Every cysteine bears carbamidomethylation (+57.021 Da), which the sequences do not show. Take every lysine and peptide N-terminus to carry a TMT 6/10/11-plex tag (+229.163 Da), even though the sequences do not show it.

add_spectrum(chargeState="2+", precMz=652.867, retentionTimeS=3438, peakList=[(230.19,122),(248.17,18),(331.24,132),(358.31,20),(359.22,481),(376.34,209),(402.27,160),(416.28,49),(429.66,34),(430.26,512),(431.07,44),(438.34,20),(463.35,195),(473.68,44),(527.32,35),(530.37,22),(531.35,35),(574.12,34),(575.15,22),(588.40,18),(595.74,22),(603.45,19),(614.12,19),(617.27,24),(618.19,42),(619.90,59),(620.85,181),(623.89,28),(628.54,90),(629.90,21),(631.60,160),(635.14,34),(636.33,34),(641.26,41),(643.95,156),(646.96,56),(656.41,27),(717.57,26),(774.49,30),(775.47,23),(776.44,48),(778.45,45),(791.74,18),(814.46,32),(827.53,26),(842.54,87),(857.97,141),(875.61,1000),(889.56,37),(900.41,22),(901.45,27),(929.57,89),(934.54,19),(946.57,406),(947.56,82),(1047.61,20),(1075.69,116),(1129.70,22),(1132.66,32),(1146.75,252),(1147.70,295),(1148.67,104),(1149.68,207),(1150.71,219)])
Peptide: EAPEWSK
Certainty: 0.95
Molecular formula: C54[13C]8H95N11[15N]2O17
Bond coverage: 6 of 6
Protein match: Progesterone-induced-blocking factor 1 (PIBF1, Q8WXW3)
Location: 745-751
Protein's organism: Homo sapiens
Neutral mass: 1303.719 Da
Residues whose order the peaks leave open: none
Ion assignments:
  875.61 y(5)
  430.26 b(2)
  359.22 b(1)
  946.57 y(6)
  376.34 y(1)
  463.35 y(2)
  402.27 a(2)
  643.95 parent-18^2
  331.24 a(1)
  929.57 b(6) or y(6)-17
  842.54 b(5)
  947.56 y(6) isotope
  778.45 y(4)
  431.07 b(2) isotope
  527.32 b(3)
  814.46 a(5)
  656.41 b(4)
  358.31 y(1)-18
  438.34 y(5)^2

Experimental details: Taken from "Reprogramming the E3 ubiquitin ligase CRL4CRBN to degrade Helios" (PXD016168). Species of origin: Homo sapiens. The sample: run type: fraction series; strain: Jurkat; material: cells; health: T-cell acute lymphoblastic leukemia cell line; time: 4 hours; tmt channels: vehicle (DMSO) x3, ALV1 1 µM, ALV2 1 µM; fraction: 19. Digestion enzyme: trypsin. Measured on Orbitrap Fusion Lumos (CID). MS2 resolution: low (0.5 m/z tolerance).